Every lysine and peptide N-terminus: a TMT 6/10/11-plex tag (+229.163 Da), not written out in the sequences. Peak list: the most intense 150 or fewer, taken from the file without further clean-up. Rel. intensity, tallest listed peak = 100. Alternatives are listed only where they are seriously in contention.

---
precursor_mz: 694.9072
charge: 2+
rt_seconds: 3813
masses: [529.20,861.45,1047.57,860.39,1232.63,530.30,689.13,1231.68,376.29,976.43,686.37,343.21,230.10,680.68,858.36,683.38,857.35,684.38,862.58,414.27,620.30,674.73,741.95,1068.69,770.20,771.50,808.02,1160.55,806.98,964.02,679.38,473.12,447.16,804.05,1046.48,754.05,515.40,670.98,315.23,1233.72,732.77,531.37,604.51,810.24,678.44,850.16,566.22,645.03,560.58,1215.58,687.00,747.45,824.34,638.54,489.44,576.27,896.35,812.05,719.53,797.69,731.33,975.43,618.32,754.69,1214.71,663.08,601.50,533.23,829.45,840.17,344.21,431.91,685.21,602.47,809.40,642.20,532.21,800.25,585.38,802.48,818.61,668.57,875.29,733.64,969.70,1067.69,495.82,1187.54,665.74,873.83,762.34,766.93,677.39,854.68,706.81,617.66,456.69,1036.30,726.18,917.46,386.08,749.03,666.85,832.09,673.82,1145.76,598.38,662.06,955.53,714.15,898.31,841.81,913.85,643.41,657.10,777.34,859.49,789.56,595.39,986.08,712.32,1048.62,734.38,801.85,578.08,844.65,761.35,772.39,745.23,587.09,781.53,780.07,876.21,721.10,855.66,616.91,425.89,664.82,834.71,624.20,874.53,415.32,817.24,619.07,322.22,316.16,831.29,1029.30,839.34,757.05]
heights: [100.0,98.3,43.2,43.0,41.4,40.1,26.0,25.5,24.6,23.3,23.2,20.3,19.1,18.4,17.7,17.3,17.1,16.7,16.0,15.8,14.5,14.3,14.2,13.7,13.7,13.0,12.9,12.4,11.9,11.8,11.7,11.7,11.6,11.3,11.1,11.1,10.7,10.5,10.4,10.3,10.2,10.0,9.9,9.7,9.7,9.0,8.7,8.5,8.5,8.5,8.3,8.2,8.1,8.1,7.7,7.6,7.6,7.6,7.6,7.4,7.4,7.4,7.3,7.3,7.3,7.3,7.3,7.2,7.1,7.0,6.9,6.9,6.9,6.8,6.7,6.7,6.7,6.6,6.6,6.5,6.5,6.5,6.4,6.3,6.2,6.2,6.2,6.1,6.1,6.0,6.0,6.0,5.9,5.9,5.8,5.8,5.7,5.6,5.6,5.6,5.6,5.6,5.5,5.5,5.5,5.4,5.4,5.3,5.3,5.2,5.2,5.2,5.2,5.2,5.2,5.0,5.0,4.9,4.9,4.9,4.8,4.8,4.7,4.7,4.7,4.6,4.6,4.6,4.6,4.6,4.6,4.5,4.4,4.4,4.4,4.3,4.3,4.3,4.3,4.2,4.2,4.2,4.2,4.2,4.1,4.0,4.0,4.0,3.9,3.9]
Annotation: 532.21 is y4; 747.45 is y6 +QS; 860.39 is y7 +L; 975.43 is y8 +D; 1046.48 is y9 +A; 343.21 is b1 +I; 414.27 is b2 +A; 529.20 is b3 +D; 857.35 is b6 +LQS; 624.20 is b4-18; 839.34 is b6-18; 315.23 is a1; 415.32 is b2 13C; 530.30 is b3 13C
Rank 1: IADLQSPLFR
Conf.: firm, 99%
Other candidates: none found
Calculated mass: 1387.8026 Da
Precursor mass error: -2.0 ppm
Share of listed intensity explained: 19%
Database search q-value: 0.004
Species: Homo sapiens
Stretches of unproven order: Q5-S6, P7-R10

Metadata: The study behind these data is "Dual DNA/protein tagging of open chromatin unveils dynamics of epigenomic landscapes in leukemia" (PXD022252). Organism: Homo sapiens. The study introduces iDAPT, a combined transposase/peroxidase method that tags DNA and proteins at accessible chromatin, and uses iDAPT-MS to identify proteins bound to open chromatin. It was applied to human leukemia cell lines, including granulocytic differentiation of acute promyelocytic leukemia cells. Conditions are multiplexed by TMT labelling within each run. The sample: material: nuclear lysate; extract: streptavidin enrichment of biotin-tagged chromatin proteins. Peptides were generated by digestion with trypsin. MS/MS on LTQ Orbitrap, fragmentation by CID. Fragment masses are of low resolution, good to about 0.5 m/z.